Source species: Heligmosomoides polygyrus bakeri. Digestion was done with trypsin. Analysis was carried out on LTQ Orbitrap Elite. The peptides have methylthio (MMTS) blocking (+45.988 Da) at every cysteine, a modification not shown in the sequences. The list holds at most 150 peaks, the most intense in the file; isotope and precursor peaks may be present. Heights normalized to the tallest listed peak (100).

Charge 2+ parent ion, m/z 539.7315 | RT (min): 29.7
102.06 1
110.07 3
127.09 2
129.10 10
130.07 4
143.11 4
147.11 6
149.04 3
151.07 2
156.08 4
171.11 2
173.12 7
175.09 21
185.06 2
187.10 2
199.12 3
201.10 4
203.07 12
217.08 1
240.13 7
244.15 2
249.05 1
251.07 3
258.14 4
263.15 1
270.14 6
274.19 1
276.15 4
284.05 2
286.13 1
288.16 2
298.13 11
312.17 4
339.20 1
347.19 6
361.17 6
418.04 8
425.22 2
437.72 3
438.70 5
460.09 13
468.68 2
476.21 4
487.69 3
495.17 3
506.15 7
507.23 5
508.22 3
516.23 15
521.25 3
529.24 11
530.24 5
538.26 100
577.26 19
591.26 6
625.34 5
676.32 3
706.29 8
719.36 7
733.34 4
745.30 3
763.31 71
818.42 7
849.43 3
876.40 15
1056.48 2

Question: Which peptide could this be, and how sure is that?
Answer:
#1 DSIGDEN(+0.98)AEK	secure

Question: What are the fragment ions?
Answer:
* 763.31 = y7
* 876.40 = y8
* 203.07 = b2
* 706.29 = y6
* 147.11 = y1
* 347.19 = y3
* 591.26 = y5
* 438.70 = y8++
* 276.15 = y2
* 745.30 = y7-H2O
* 185.06 = b2-H2O
* 288.16 = a3
* 102.06 = imm E

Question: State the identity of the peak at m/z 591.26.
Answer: Identity of m/z 591.26: y5 - the last 5 residues (ENAEK), charge 1+.

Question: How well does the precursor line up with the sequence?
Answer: Expected m/z 539.7304; deviation +2.1 ppm.

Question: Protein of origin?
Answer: F-BAR domain-containing protein (HPBE_LOCUS9834, A0A3P7ZEG5), residues 880 to 889.

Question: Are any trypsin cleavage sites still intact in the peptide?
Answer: No, none.